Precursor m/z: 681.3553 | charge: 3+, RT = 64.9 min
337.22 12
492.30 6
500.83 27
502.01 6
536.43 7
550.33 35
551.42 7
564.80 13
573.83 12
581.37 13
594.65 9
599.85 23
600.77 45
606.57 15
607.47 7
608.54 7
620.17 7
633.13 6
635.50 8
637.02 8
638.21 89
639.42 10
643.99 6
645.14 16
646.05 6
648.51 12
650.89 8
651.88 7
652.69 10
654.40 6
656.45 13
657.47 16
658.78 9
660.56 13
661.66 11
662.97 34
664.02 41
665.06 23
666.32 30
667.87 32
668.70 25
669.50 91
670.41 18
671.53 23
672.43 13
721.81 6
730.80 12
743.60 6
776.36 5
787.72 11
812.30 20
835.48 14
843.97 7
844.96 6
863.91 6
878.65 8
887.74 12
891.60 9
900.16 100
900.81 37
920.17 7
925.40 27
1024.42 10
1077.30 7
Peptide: QNPQNIGEHVLTC(+57.02)TLSPK(+6.02)
Estimated confidence: 99%
Molecular formula: C80[13C]6H142N26O29S
Calculated monoisotopic mass: 2041.0358 Da
Intensity explained: 31%
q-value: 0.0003
Precursor neutral mass: 2041.044 Da
Stretches of unproven order: Q1-N2, P3-N5, I6-E8, C13-L15, S16-K18
Peaks accounted for: y3 (337.22), b9-H2O++ (500.83), b10-H2O++ (550.33), y10++ (581.37), y16+++ (600.77), y11-H2O++ (637.02), b12-H2O++ (657.47), b12++ (666.32), y13++ (730.80), y7 (812.30), y16++ (900.16), y8 (925.40), y9 (1024.42)

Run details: The sample was prepared from Mus musculus. The enzyme used for digestion was trypsin. The experiment used LTQ Orbitrap as its mass spectrometer. Fragments were measured at unit resolution, so match them within 0.5 m/z.